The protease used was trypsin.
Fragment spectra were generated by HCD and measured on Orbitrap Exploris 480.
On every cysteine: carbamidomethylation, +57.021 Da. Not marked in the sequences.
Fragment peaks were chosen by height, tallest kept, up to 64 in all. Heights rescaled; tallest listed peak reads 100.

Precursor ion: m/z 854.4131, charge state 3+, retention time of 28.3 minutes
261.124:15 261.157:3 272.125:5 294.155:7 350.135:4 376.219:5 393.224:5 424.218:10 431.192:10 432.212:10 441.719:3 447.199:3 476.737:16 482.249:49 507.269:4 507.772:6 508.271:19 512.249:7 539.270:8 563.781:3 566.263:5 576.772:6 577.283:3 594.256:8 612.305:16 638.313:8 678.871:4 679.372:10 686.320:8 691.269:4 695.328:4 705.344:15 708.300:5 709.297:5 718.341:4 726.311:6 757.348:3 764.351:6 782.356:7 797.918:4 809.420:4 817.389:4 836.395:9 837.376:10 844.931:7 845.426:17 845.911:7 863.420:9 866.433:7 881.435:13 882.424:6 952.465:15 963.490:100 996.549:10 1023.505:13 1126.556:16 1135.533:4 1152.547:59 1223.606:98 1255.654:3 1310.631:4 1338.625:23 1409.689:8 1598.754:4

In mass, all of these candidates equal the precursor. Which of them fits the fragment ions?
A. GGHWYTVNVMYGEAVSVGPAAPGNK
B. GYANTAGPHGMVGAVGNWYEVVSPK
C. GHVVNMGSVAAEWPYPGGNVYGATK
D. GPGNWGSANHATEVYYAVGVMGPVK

The answer is C.

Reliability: very high, 99%
Marked peaks: {"PY internal": 261.124, "AAE internal": 272.125, "b3": 294.155, "y4": 376.219, "b4": 393.224, "b9-H2O++": 432.212, "b10++": 476.737, "y10++": 482.249, "b5": 507.269, "b11++": 512.249, "y11++": 563.781, "b12++": 576.772, "y12++": 612.305, "b6": 638.313, "b7": 695.328, "y13++": 705.344, "b14++": 718.341, "b8-H2O": 764.351, "b8": 782.356, "y8": 809.420, "b9-H2O": 863.420, "y9": 866.433, "b9": 881.435, "b10": 952.465, "y10": 963.490, "b11": 1023.505, "y11": 1126.556, "b12-NH3": 1135.533, "b12": 1152.547, "y12": 1223.606, "a13": 1310.631, "b13": 1338.625, "y13": 1409.689, "b15": 1598.754}